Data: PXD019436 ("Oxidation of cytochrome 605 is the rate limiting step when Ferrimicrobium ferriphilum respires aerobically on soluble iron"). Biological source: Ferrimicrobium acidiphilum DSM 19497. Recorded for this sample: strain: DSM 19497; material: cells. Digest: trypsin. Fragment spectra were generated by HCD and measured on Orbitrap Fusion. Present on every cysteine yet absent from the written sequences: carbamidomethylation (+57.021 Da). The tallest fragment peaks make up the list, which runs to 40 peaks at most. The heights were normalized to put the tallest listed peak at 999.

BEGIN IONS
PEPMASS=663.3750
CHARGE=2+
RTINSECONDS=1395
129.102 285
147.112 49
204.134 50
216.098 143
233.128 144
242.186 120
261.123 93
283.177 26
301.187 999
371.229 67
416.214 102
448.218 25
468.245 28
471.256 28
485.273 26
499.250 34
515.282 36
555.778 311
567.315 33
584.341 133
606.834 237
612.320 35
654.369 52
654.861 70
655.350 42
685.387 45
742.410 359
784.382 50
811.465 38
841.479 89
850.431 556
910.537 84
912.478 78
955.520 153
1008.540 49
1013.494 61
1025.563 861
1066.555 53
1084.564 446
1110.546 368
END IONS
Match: IKENVGGLVDPGK (99%)
Modified residues: none | Monoisotopic mass: 1324.7351 Da | Error: +0.3 ppm | Cleavages seen: 11 of 12 | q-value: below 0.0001 | Taxon: Ferrimicrobium acidiphilum | Precursor neutral mass: 1324.735 Da
Annotated peaks:
y3 301.187
b10 1025.563
y11 1084.564
y8 742.410
y1-H2O 129.102
y12²⁺ 606.834
y10 955.520
b5 584.341
b2 242.186
y4 416.214
y9 841.479
b9 910.537
parent-NH3²⁺ 654.861
b3 371.229
y11-H2O 1066.555
parent-H2O²⁺ 654.369
y2 204.134
y1 147.112
b10-NH3 1008.540
y7 685.387
b8 811.465
y5 515.282
b5-NH3 567.315
b4-NH3 468.245
KENV internal 471.256
y3-H2O 283.177
b4 485.273